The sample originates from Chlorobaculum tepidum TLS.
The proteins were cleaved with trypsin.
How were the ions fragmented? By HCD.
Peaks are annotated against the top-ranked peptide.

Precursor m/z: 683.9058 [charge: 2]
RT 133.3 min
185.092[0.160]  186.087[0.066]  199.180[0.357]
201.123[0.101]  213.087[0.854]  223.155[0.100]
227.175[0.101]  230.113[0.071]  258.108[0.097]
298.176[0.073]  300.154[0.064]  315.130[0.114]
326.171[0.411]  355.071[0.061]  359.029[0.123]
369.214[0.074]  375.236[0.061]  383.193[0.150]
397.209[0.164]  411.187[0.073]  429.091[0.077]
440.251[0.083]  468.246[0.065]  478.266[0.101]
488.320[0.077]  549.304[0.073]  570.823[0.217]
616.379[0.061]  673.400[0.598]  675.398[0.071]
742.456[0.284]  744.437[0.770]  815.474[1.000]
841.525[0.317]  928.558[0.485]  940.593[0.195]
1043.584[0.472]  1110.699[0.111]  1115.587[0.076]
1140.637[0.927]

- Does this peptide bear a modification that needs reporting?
  No modifications to list.

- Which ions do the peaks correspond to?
  375.236 is y3, 488.320 is y4, 616.379 is y5, 673.400 is y6, 744.437 is y7, 815.474 is y8, 928.558 is y9, 1043.584 is y10, 1140.637 is y11, 570.823 is y11^2, 227.175 is b2, 199.180 is a2, 675.398 is precursor-NH3^2, 185.092 is internal PD-CO, 186.087 is internal GQ, 201.123 is internal IS, 213.087 is internal PD, 300.154 is internal DIA, 326.171 is internal IPD, 397.209 is internal PDIA, 468.246 is internal PDIAA

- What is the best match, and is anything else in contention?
  - LIPDIAAGQISIR (0.99)

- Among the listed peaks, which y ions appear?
  y3, y4, y5, y6, y7, y8, y9, y10 and y11.

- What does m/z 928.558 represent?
  Peak m/z 928.558 -> y9: the last 9 residues (IAAGQISIR), charge 1+.

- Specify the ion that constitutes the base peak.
  The ion y8 gives the peak at m/z 815.474; it corresponds to the last 8 residues (AAGQISIR), charge 1+.

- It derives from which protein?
  3-oxoacyl-[acyl-carrier-protein] synthase 2 (fabF, Q8KAN8), residues 136 to 148.